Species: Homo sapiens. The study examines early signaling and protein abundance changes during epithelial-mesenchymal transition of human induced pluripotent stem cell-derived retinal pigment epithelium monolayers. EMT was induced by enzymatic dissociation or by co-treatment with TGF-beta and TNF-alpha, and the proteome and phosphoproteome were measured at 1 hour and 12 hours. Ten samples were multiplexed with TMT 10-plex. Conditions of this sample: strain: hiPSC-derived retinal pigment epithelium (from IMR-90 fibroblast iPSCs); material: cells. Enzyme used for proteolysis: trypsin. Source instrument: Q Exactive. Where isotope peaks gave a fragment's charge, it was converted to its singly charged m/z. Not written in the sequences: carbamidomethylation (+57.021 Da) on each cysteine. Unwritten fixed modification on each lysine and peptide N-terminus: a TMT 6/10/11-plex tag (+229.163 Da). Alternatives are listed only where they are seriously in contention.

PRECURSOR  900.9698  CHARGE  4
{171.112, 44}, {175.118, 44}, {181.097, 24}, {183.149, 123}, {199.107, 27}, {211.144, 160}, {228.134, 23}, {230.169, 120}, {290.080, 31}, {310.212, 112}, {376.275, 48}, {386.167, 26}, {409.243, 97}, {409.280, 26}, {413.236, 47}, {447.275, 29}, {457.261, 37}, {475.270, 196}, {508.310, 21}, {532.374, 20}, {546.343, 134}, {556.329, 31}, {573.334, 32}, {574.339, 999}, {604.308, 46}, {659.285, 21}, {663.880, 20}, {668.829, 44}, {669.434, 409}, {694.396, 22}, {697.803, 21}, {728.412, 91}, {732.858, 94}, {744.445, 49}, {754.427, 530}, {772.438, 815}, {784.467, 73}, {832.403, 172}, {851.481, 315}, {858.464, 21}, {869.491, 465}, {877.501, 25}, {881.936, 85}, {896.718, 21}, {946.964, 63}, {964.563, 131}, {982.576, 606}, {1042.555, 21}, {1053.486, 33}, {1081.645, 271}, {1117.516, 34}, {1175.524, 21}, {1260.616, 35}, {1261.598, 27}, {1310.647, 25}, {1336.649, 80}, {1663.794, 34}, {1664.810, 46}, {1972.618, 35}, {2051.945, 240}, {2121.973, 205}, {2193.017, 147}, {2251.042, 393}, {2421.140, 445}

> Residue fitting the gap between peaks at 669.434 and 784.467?
The separation is 115.033, consistent with aspartate (D) at residue mass 115.027.

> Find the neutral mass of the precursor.
3599.850 Da, obtained as 4 × (m/z − 1.00728).

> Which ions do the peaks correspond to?
175.118 is y1 +R | 532.374 is y2 +K | 669.434 is y3 +H | 784.467 is y4 +D | 604.308 is y7(2+) +MEY | 1336.649 is y8 +E | 668.829 is y8(2+) | 732.858 is y9(2+) +Q | 1663.794 is y11 +AQ | 832.403 is y11(2+) | 881.936 is y12(2+) +V | 2051.945 is y14 +CE | 2251.042 is y17 +GAA | 2421.140 is y19 +GL | 1260.616 is y20(2+) +V | 475.270 is b3 +SGT | 574.339 is b4 +V | 772.438 is b6 +PT | 869.491 is b7 +P | 982.576 is b8 +L | 1081.645 is b9 +V | 1053.486 is y15-NH3(2+) | 1117.516 is y17-NH3(2+) | 457.261 is b3-H2O | 556.329 is b4-H2O | 754.427 is b6-H2O | 851.481 is b7-H2O | 964.563 is b8-H2O | 447.275 is a3 | 546.343 is a4 | 744.445 is a6 | 896.718 is p-NH3(4+) | 171.112 is int GL | 181.097 is int PT-H2O | 183.149 is int PL-CO | 199.107 is int PT | 211.144 is int PL | 228.134 is int GLG | 290.080 is int CE | 310.212 is int PLV | 386.167 is int QQE | 409.243 is int PTPL | 409.280 is int PLVV | 508.310 is int PTPLV | 230.169 is tag ion | 1664.810 is y11+i

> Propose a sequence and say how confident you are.
SGTVPTPLVVGLGAACEVAQQEMEYDHKR (0.99)